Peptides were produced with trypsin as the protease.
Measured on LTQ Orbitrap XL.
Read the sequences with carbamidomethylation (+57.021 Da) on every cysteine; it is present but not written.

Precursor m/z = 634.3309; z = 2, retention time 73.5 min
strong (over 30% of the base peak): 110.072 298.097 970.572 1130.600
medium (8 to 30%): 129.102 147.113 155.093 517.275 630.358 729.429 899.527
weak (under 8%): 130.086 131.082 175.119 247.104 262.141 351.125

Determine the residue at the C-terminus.
R, that is, arginine.

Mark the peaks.
110.072 → Imm-H
175.119 → y1
298.097 → b2
351.125 → b3-H2O
517.275 → y5
630.358 → y6
729.429 → y7
899.527 → y9
970.572 → y10
1130.600 → y11

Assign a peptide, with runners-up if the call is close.
HCAGLVLGSPTR (0.99)

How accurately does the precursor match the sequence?
The error is -2.4 ppm relative to the theoretical m/z of 634.3324.

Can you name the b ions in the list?
b2.

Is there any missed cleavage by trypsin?
The peptide contains none.

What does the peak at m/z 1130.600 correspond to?
The ion at m/z 1130.600 is y11, corresponding to the last 11 residues (CAGLVLGSPTR), charge 1+.